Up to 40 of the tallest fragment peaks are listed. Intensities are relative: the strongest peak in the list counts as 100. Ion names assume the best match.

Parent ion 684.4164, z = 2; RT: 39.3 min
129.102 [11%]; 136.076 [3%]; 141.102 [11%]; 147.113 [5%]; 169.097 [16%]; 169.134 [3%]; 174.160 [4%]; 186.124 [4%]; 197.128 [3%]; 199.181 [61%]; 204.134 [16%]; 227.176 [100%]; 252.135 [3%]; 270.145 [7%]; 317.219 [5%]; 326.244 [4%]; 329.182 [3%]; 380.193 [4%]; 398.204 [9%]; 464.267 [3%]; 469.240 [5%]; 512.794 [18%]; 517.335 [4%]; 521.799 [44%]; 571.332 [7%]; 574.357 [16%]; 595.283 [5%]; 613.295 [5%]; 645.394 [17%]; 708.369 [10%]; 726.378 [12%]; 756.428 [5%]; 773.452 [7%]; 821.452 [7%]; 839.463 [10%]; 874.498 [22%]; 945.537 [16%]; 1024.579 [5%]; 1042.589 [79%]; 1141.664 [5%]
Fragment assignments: y1-H2O+ 129.10, internal PA-CO 141.10, y1+ 147.11, internal PA 169.10, internal VP-CO 169.13, y2-H2O+ 186.12, internal VP 197.13, a2+ 199.18, y2+ 204.13, b2+ 227.18, internal PAT-H2O 252.14, internal PAT 270.15, y3+ 317.22, b3+ 326.24, internal AGSL 329.18, internal PATQ 398.20, y10-H2O++ 464.27, internal PATQA 469.24, y11-H2O++ 512.79, y5+ 517.34, y11++ 521.80, y12++ 571.33, y6+ 574.36, y7+ 645.39, y8-NH3+ 756.43, y8+ 773.45, y9+ 874.50, y10+ 945.54, y11-H2O+ 1024.58, y11+ 1042.59, y12+ 1141.66
Candidate peptides:
- LLVPATQAGSLIGK	almost certain, 99%
Mass error: -0.1 ppm; Intensity explained: 89%; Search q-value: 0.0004; From protein: K Homology domain-containing protein (BVRB_4g083560, A0A0J8CIE0); Protein positions: 253-266; Neutral mass: 1366.818 Da; Residues the ladder does not order: S10-L11

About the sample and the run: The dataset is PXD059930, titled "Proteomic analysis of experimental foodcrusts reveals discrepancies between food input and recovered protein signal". Proteins were cut into peptides with trypsin. Spectra were acquired by HCD fragmentation; the instrument was Orbitrap Fusion.